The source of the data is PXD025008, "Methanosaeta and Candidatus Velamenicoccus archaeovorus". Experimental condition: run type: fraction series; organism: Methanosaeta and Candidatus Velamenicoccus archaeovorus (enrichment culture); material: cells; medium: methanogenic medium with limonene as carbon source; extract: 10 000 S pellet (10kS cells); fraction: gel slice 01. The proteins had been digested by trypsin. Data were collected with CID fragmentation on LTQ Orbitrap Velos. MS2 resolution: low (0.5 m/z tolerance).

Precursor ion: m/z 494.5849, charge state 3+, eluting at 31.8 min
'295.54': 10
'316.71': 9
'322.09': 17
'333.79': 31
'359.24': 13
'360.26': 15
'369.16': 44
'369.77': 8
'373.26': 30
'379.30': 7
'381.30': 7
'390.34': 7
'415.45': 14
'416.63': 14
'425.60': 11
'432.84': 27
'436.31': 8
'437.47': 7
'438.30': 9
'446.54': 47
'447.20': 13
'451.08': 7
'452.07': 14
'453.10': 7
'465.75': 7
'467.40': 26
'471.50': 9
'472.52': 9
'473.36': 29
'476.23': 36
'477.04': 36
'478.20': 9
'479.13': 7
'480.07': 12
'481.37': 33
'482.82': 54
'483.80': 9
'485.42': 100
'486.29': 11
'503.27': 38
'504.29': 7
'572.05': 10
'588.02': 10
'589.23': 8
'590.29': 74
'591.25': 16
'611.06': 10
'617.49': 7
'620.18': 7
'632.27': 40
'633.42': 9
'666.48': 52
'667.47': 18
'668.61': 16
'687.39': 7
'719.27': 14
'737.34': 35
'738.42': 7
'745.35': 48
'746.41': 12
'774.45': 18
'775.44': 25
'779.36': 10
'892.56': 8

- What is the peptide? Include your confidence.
  M(ox)NKLEIFSGNANK
Certainty: high

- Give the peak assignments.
  y6: 590.29
y7: 737.34
y7^2+: 369.16
y11^2+: 611.06
b5: 632.27
b5^2+: 316.71
b6: 745.35
b6^2+: 373.26
b7: 892.56
b7^2+: 446.54
b8-H2O^2+ or y9-H2O^2+: 481.37
y5 or b4: 503.27
y6 13C: 591.25
b5 13C: 633.42
y7 13C: 738.42
b6 13C: 746.41

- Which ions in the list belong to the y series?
  y6, y7 and y11.

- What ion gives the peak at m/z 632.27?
  The annotation at m/z 632.27 is b5, which stands for the first 5 residues (MNKLE), charge 1+.